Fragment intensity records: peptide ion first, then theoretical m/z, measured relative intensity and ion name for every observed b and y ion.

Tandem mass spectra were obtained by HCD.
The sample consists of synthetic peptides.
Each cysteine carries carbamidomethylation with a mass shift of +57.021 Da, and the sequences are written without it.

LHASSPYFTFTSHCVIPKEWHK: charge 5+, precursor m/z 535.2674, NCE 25
147.11 0.22 [y1]
243.13 0.05 [y5 3+]
251.15 0.11 [b2]
297.16 0.46 [b6 2+]
322.19 0.12 [b3]
378.69 0.07 [b7 2+]
409.22 0.07 [b4]
412.72 0.20 [y6 2+]
470.25 0.12 [y3]
474.24 0.08 [y11 3+]
496.25 0.80 [b5]
502.75 0.06 [b9 2+]
507.93 0.14 [y12 3+]
556.95 0.38 [y13 3+]
590.63 0.81 [y14 3+]
593.30 0.35 [b6]
639.65 1.00 [y15 3+]
667.35 0.09 [y10 2+]
694.01 0.16 [y16 3+]
710.86 0.25 [y11 2+]
756.37 0.42 [b7]
761.39 0.31 [y12 2+]
824.44 0.26 [y6]
834.92 0.30 [y13 2+]
885.44 0.16 [y14 2+]

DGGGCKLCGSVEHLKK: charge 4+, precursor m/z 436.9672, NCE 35
147.11 1.00 [y1]
173.06 0.49 [b2]
230.08 0.06 [b3]
263.18 0.11 [y4 2+]
275.21 0.28 [y2]
327.70 0.06 [y5 2+]
377.23 0.10 [y6 2+]
388.29 0.19 [y3]
390.88 0.03 [y10 3+]
420.75 0.12 [y7 2+]
433.58 0.09 [y11 3+]
449.26 0.27 [y8 2+]
486.92 0.24 [y12 3+]
505.93 0.23 [y13 3+]
524.94 0.21 [y14 3+]
525.35 0.18 [y4]
529.28 0.28 [y9 2+]
543.94 0.22 [y15 3+]
585.82 0.13 [y10 2+]
649.87 0.11 [y11 2+]
654.39 0.20 [y5]
688.31 0.04 [b7]
729.88 0.04 [y12 2+]
753.46 0.10 [y6]
758.39 0.04 [y13 2+]
840.49 0.05 [y7]
897.52 0.08 [y8]
1057.55 0.04 [y9]

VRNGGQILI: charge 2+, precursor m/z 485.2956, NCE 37
132.10 0.16 [y1]
242.63 0.03 [b5 2+]
245.19 0.16 [y2]
306.66 0.04 [b6 2+]
484.26 0.14 [b5]
612.32 1.00 [b6]
725.41 0.49 [b7]
838.49 0.06 [b8]

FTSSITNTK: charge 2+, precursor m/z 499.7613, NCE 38
147.11 0.55 [y1]
248.16 0.27 [y2]
249.12 0.27 [b2]
362.20 0.60 [y3]
463.25 0.80 [y4]
576.34 0.33 [y5]
663.37 0.42 [y6]
750.40 1.00 [y7]
851.45 0.36 [y8]

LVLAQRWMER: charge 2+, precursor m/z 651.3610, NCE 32
175.12 1.00 [y1]
213.16 0.80 [b2]
304.16 0.08 [y2]
326.24 0.19 [b3]
389.19 0.03 [y5 2+]
397.28 0.04 [b4]
435.20 0.06 [y3]
488.74 0.07 [y7 2+]
545.28 0.18 [y8 2+]
594.82 0.13 [y9 2+]
621.28 0.26 [y4]
681.44 0.12 [b6]
867.52 0.05 [b7]
976.48 0.05 [y7]
998.56 0.09 [b8]
1089.56 0.03 [y8]
1127.60 0.57 [b9]

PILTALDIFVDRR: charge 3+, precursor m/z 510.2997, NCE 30
166.11 0.04 [y2 2+]
175.12 0.04 [y1]
211.14 0.19 [b2]
324.23 0.03 [b3]
331.22 0.10 [y2]
403.24 0.13 [y6 2+]
425.28 0.01 [b4]
460.75 0.01 [y7 2+]
517.29 0.03 [y8 2+]
552.81 0.06 [y9 2+]
603.34 0.32 [y10 2+]
659.88 1.00 [y11 2+]
716.42 0.26 [y12 2+]
724.42 0.01 [b7]
1033.58 0.01 [y8]

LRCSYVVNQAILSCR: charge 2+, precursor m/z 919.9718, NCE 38
175.12 1.00 [y1]
270.19 0.23 [b2]
422.18 0.17 [y3]
535.27 0.28 [y4]
596.30 0.13 [b10 2+]
648.35 0.15 [y5]
680.32 0.15 [b5]
779.39 0.27 [b6]
878.46 0.21 [b7]
961.49 0.37 [y8]
992.50 0.17 [b8]
1060.56 0.46 [y9]
1120.56 0.17 [b9]
1159.63 0.23 [y10]
1191.59 0.42 [b10]
1304.68 0.16 [b11]
1409.72 0.19 [y12]
1569.75 0.27 [y13]